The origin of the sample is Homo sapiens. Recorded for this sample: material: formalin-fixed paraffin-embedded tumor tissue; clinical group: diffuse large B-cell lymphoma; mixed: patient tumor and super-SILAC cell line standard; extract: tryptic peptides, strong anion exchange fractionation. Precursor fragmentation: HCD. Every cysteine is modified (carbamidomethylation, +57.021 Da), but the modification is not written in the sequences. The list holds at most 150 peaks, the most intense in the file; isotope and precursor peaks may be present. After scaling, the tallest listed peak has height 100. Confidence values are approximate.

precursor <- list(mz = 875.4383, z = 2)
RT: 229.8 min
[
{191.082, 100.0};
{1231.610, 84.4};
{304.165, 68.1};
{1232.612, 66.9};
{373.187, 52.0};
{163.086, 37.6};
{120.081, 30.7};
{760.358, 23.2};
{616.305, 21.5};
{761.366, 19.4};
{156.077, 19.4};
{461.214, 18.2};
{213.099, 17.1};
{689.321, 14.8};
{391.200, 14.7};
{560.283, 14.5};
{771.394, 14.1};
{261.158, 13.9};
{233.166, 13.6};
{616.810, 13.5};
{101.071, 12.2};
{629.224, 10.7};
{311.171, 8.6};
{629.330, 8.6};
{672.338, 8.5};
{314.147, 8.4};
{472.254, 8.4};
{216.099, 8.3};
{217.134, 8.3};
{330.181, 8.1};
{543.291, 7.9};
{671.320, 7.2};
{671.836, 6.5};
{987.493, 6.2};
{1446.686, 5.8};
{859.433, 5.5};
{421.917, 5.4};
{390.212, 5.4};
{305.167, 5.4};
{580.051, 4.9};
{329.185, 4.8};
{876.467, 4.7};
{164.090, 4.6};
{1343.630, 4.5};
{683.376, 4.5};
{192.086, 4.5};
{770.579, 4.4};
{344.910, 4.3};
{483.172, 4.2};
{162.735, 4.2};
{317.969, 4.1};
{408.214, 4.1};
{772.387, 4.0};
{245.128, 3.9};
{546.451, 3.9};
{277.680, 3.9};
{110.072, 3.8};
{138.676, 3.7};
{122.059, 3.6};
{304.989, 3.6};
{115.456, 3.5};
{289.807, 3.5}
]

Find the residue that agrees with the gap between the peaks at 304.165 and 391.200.
It works out to 87.035, which fits serine (S) (residue mass 87.032).

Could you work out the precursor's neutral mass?
Neutral mass: 1748.862 Da; formula: (m/z − 1.00728) × 2.

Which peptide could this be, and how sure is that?
[+43.0058]-FLSQPFQVAEVFTGH
Confidence in the match: 0.99

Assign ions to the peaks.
[(101.071, "imm. Q"), (110.072, "imm. H"), (120.081, "imm. F"), (156.077, "y1"), (163.086, "a1"), (164.090, "a1 13C"), (191.082, "b1"), (192.086, "b1 13C"), (213.099, "y2"), (216.099, "internal SQ"), (217.134, "internal PF-CO"), (245.128, "internal PF"), (304.165, "b2"), (305.167, "b2 13C"), (311.171, "internal LSQ-H2O"), (314.147, "y3"), (329.185, "internal LSQ"), (373.187, "b3-H2O"), (391.200, "b3"), (461.214, "y4"), (472.254, "internal PFQV"), (543.291, "internal PFQVA"), (560.283, "y5"), (616.305, "b5"), (671.320, "y6-H2O"), (672.338, "internal PFQVAE"), (689.321, "y6"), (760.358, "y7"), (761.366, "y7 13C"), (771.394, "y14-H2O(2+)"), (859.433, "y8"), (987.493, "y9"), (1231.610, "y11"), (1232.612, "y11 13C"), (1446.686, "y13")]

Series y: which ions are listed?
y1, y2, y3, y4, y5, y6, y7, y8, y9, y11 and y13.

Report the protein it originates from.
ATP synthase F(1) complex subunit beta, mitochondrial (ATP5F1B, P06576), residues 463 to 477.